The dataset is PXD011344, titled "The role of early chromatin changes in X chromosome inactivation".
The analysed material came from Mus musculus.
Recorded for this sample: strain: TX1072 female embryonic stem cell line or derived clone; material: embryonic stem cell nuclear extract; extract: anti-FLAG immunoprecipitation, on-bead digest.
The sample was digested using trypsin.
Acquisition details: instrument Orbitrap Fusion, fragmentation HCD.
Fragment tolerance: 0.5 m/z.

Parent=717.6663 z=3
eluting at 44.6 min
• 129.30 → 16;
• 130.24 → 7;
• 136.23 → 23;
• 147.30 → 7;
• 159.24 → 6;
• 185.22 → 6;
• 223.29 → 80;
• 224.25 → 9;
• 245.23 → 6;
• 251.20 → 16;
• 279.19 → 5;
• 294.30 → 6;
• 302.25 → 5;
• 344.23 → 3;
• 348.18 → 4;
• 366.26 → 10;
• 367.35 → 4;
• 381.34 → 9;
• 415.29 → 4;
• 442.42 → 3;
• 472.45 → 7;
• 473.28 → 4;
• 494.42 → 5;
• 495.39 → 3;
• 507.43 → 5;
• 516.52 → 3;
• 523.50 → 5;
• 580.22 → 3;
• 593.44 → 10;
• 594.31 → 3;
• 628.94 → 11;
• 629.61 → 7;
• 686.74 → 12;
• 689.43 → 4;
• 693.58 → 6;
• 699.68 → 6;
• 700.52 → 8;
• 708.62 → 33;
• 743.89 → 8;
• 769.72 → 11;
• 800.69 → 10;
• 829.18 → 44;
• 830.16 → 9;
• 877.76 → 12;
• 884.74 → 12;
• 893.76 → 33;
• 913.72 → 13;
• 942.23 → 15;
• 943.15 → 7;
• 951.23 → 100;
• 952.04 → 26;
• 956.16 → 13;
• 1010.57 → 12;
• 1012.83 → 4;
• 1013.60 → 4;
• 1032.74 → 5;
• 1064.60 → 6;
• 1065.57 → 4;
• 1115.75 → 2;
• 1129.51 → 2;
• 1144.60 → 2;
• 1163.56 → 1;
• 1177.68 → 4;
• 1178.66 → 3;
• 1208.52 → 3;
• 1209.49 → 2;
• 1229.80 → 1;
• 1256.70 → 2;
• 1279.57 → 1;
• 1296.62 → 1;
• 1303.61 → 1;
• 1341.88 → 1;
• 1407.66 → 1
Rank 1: SYDEGLDDYREDAKLSFK
Conf.: near certain
Modified residues: none; Elemental formula: C94H139N23O35; Calculated monoisotopic mass: 2149.9804 Da; Precursor error: -1.5 ppm; Bond coverage: 13 of 17; Precursor neutral mass: 2149.977 Da
Assignments: 147.30: y1, 294.30: y2, 381.34: y3, 494.42: y4, 693.58: y6, 1256.70: y10, 628.94: y10++, 686.74: y11++, 743.89: y12++, 800.69: y13++, 829.18: y14++, 893.76: y15++, 951.23: y16++, 1032.74: y17++, 251.20: b2, 366.26: b3, 129.30: y1-H2O, 884.74: y15-H2O++, 942.23: y16-H2O++, 348.18: b3-H2O, 223.29: a2, 136.23: imm. Y